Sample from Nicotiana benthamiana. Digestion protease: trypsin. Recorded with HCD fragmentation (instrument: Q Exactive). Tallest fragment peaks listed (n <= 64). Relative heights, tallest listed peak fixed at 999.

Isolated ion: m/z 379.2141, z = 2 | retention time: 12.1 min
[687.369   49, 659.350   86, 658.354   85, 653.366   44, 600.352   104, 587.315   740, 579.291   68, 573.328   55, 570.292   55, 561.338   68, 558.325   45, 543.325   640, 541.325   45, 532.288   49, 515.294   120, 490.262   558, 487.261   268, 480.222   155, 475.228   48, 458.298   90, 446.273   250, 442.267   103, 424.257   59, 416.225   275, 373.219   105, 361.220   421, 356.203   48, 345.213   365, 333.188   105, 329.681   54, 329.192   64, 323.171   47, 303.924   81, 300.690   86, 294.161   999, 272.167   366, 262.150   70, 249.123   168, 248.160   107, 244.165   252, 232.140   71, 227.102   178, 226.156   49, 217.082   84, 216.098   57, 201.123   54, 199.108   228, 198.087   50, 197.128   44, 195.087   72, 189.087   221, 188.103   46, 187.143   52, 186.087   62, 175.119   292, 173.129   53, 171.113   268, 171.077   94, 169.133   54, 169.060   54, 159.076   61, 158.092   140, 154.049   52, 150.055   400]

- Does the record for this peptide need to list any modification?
  No.

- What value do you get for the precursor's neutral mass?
  The expression (m/z − 1.00728) × 2 evaluates to 756.414 Da.

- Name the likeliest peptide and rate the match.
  {"VAPEVSR": "99%"}

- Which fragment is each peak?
  - 294.16: y5^2
- 587.32: y5
- 490.26: y4
- 361.22: y3
- 175.12: y1
- 171.11: b2
- 158.09: y1-NH3
- 658.35: y6
- 262.15: y2
- 570.29: y5-NH3
- 329.68: y6^2

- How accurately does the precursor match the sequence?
  By calculation the m/z is 379.2138, which means an error of +0.8 ppm.

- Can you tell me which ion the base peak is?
  What appears at m/z 294.161 is y5^2, namely the last 5 residues (PEVSR), charge 2+.

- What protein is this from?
  Villin-3-like (LOC104245759, A0A1U7YCN8, Nicotiana sylvestris), residues 613 to 619; the same sequence is also encoded elsewhere (other genes: 1).